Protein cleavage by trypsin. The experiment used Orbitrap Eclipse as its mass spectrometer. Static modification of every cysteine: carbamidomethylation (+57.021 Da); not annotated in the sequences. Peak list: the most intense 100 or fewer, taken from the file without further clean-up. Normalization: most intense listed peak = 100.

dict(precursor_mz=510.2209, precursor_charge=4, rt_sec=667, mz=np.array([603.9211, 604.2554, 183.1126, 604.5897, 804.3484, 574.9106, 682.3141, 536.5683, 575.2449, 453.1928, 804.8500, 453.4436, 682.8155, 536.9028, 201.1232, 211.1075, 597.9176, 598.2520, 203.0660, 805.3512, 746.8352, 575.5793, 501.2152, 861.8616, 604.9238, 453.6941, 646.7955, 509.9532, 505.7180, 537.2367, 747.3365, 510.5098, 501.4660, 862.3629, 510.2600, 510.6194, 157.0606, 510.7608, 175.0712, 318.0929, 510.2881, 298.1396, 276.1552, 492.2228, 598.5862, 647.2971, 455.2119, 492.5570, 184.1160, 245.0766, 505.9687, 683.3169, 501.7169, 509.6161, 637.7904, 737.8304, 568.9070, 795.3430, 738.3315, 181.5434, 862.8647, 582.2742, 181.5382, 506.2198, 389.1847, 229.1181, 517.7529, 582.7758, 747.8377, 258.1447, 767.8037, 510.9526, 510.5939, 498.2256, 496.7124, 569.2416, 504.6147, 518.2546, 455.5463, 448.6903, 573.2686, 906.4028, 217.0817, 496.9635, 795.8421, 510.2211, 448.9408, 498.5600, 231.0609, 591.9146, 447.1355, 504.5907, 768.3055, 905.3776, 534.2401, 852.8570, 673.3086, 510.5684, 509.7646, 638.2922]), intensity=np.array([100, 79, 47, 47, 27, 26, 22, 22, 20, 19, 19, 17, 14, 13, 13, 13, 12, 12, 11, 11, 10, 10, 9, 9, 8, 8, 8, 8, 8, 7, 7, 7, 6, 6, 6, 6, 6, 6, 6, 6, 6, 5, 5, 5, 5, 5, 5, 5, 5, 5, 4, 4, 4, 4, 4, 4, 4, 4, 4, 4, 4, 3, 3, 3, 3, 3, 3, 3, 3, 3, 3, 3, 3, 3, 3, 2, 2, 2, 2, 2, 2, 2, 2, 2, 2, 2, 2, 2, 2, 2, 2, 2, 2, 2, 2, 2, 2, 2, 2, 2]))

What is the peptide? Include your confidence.
EVSDDEAEEKEDKEEEK, probability 99%

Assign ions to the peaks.
603.9211 (y15^3), 604.2554 (y15^3 isotope), 604.5897 (y15^3 2nd isotope), 804.3484 (y13^2), 574.9106 (y14^3), 682.3141 (y11^2), 536.5683 (y13^3), 575.2449 (y14^3 isotope), 453.1928 (y15^4), 804.8500 (y13^2 isotope), 453.4436 (y15^4 isotope), 682.8155 (y11^2 isotope), 536.9028 (y13^3 isotope), 201.1232 (a2), 211.1075 (b2-H2O), 203.0660 (int(SD)), 805.3512 (y13^2 2nd isotope), 746.8352 (y12^2), 575.5793 (y14^3 2nd isotope), 861.8616 (y14^2), 604.9238 (y15^3 3rd isotope), 453.6941 (y15^4 2nd isotope), 646.7955 (y10^2), 505.7180 (prec-H2O^4), 537.2367 (y13^3 2nd isotope), 747.3365 (y12^2 isotope), 862.3629 (y14^2 isotope), 175.0712 (int(SD-CO)), 318.0929 (int(SDD)), 298.1396 (b3-H2O), 276.1552 (y2), 647.2971 (y10^2 isotope), 455.2119 (y11^3), 245.0766 (int(DE)), 505.9687 (prec-NH3^4), 683.3169 (y11^2 2nd isotope), 637.7904 (y10-H2O^2), 737.8304 (y12-H2O^2), 795.3430 (y13-H2O^2), 738.3315 (y12-H2O^2 isotope), 862.8647 (y14^2 2nd isotope), 582.2742 (y9^2), 506.2198 (prec-NH3^4 isotope), 389.1847 (y6^2), 229.1181 (b2), 517.7529 (y8^2), 582.7758 (y9^2 isotope), 747.8377 (y12^2 2nd isotope), 258.1447 (y2-H2O), 498.2256 (y12^3), 518.2546 (y8^2 isotope), 455.5463 (y11^3 isotope), 573.2686 (y9-H2O^2), 906.4028 (y7), 217.0817 (int(DE-CO)), 795.8421 (y13-H2O^2 isotope), 510.2211 (prec^4), 498.5600 (y12^3 isotope), 231.0609 (int(DD)), 447.1355 (int(SDDE)), 905.3776 (y15^2), 534.2401 (y4), 852.8570 (y14-H2O^2), 673.3086 (y11-H2O^2), 638.2922 (y10-H2O^2 isotope)